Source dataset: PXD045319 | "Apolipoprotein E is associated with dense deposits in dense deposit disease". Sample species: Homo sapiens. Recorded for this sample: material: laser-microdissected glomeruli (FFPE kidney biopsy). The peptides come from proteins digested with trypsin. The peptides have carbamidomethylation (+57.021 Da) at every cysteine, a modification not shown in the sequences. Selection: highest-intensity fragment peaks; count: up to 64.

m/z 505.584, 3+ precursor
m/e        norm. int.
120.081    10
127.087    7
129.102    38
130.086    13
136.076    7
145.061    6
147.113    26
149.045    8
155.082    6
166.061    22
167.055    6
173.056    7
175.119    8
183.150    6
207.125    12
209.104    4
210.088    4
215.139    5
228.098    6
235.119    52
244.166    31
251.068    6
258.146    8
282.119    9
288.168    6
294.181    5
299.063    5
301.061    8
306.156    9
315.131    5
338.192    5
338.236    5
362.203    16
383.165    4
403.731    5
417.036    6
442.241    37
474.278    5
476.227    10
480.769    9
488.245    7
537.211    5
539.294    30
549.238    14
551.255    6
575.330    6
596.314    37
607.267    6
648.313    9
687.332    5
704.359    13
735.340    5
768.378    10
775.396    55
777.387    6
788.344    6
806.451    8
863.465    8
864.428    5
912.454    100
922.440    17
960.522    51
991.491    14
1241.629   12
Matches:
  DGTSGHPGPIGPP[+15.9949]GPR 65%
  DGTSGHPGPIGPPGP[+15.9949]R 25%
From protein: Collagen alpha-1(III) chain (COL3A1, P02461) | Protein's organism: Homo sapiens
Annotation under the best match:
  175.12 y1
  442.24 y4
  539.29 y5
  596.31 y6
  806.45 y8
  403.73 y8++
  863.47 y9
  960.52 y10
  480.77 y10++
  1241.63 y13
  173.06 b2
  537.21 b6-H2O
  788.34 b9-H2O
  145.06 a2
  282.12 int(SGH)
  383.17 int(TSGH)